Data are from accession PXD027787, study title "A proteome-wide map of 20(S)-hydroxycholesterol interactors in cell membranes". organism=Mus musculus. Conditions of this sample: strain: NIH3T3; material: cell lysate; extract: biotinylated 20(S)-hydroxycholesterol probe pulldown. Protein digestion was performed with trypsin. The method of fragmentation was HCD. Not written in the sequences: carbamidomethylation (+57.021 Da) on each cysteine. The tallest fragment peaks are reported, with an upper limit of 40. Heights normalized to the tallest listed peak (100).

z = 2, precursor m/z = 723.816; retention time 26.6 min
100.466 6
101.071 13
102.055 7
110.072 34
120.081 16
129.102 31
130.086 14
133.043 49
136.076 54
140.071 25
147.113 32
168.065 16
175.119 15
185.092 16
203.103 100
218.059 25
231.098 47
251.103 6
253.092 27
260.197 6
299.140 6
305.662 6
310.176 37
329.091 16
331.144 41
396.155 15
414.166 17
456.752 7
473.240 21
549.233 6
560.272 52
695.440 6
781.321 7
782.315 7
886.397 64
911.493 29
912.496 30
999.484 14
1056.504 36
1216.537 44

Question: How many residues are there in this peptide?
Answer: A total of 11 residues.

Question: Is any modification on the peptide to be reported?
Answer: No reportable modification.

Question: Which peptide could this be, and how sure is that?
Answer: TECGLYYSYYK (99%)

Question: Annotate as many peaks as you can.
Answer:
m/z 102.055: immonium E
m/z 129.102: y1-H2O
m/z 130.086: y1-NH3
m/z 133.043: immonium C(cam)
m/z 136.076: immonium Y
m/z 147.113: y1
m/z 203.103: a2
m/z 218.059: int. CG
m/z 231.098: b2
m/z 251.103: int. YS
m/z 310.176: y2
m/z 331.144: int. CGL
m/z 396.155: int. YYS-H2O
m/z 414.166: int. YYS
m/z 473.240: y3
m/z 560.272: y4
m/z 886.397: y6
m/z 999.484: y7
m/z 1056.504: y8
m/z 1216.537: y9

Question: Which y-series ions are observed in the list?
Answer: y1, y2, y3, y4, y6, y7, y8 and y9.

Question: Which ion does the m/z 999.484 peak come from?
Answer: m/z: 999.484 | Ion: y7 | Description: the last 7 residues (LYYSYYK), charge 1+

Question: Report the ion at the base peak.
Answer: You are looking at a2 at m/z 203.103, which corresponds to the first 2 residues (TE), charge 1+, minus CO.

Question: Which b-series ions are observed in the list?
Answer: b2.